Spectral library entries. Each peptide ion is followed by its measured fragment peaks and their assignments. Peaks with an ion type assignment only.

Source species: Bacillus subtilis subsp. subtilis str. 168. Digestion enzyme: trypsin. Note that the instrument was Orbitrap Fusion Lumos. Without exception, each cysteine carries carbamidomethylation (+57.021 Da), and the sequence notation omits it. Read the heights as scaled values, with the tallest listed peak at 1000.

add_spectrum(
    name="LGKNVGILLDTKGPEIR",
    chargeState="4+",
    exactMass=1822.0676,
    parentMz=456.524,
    Mz=[186.124, 199.180, 201.123, 227.175, 229.118, 230.150, 271.176, 286.164, 288.203, 341.716, 350.211, 381.224, 398.259, 400.735, 458.248, 512.315, 514.299, 514.790, 551.660, 569.341, 570.668, 571.003, 571.332, 627.874, 656.386, 682.424, 699.415, 762.939, 795.508, 800.462, 915.489],
    I=[57, 249, 58, 184, 68, 80, 175, 57, 136, 77, 94, 179, 62, 404, 543, 88, 62, 1000, 58, 483, 120, 173, 558, 98, 85, 404, 70, 57, 102, 66, 88],
    label=["internal-GK", "internal-IL-CO", "internal-LD-CO", "internal-IL", "internal-LD", "internal-TK", "y2-NH3", "y5++", "y2", "b7++", "y6++", "y10+++", "b8++", "y7++", "y8++", "b5", "y4", "y9++", "y15+++", "b6", "y16+++", "y16+++ M+1", "y10++", "y11++", "y12++", "b7", "y6", "y14++", "b8", "y7", "y8"]
)
Certainty: 99%